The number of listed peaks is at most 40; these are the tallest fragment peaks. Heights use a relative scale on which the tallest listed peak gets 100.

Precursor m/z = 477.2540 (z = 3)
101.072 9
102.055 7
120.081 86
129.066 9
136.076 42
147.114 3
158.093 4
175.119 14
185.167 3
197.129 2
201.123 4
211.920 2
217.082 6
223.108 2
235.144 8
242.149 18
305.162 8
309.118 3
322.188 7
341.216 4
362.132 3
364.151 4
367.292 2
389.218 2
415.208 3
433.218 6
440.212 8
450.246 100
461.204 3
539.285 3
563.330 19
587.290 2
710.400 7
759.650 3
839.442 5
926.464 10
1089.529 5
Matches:
1) GAIVYSEFIGAFR (confident, 99%)
PTMs: none; Bonds covered: 10 of 12; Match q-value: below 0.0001; Species: Bacillus subtilis
Identified fragments: 101.072 is a2 | 102.055 is E immonium | 120.081 is F immonium | 129.066 is b2 | 136.076 is Y immonium | 158.093 is y1-17 | 175.119 is y1 | 217.082 is SE internal | 242.149 is b3 | 305.162 is y2-17 | 322.188 is y2 | 341.216 is b4 | 364.151 is SEF internal | 389.218 is FIGA internal | 433.218 is y4-17 | 450.246 is y4 | 563.330 is y5 | 710.400 is y6 | 839.442 is y7 | 926.464 is y8 | 1089.529 is y9

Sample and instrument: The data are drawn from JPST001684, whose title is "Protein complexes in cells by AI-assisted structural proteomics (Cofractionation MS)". The sample originates from Bacillus subtilis subsp. subtilis str. 168. B. subtilis 168 cells crosslinked in cell with DSSO or untreated, lysed, native size-exclusion co-fractionation, trypsin digestion, C18 cleanup; label-free LC-MS/MS on Q Exactive HF with Ultimate 3000, 90 min gradient; MaxQuant peak lists. Conditions of this sample: strain: 168. Digestion of the proteins employed trypsin.